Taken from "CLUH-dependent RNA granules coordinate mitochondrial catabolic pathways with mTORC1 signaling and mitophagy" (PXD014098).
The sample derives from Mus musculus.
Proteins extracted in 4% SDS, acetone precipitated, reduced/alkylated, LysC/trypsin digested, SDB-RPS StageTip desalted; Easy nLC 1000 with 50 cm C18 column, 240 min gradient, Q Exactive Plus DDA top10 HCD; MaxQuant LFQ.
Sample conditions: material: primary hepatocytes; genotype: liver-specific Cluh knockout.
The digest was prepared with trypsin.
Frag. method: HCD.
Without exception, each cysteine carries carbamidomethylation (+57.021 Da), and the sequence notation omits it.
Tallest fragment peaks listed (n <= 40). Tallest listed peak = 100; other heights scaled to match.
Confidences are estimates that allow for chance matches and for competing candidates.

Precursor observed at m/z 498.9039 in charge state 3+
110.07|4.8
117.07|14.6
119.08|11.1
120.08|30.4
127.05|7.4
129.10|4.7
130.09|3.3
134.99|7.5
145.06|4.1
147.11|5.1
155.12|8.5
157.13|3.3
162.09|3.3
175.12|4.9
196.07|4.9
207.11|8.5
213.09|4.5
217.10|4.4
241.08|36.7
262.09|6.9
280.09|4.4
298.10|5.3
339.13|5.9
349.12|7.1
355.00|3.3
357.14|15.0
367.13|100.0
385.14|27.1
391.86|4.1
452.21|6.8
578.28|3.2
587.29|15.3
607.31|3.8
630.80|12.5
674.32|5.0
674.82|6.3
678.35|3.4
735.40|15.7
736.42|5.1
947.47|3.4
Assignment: FSSPETDSHRFGK
How sure: 90%
Alternative assignments: n/a
Mods: none | Elemental formula: C65H95N19O22 | Calculated mass: 1493.6899 Da | Mass error: -0.0 ppm | Matched intensity: 26% | Bonds covered: 5 of 12 | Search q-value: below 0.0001 | Species: Mus musculus | Observed mass: 1493.690 Da | Residues the ladder does not order: P4-E5, T6-G12
Assigned peaks: 120.08 Imm-F, 587.29 y10^2, 630.80 y11^2, 207.11 a2, 674.82 y12^2 13C, 147.11 y1, 674.32 y12^2, 110.07 Imm-H, 129.10 y1-H2O, 217.10 b2-H2O, 391.86 y10^3, 947.47 y8, 130.09 y1-NH3, 578.28 y10-H2O^2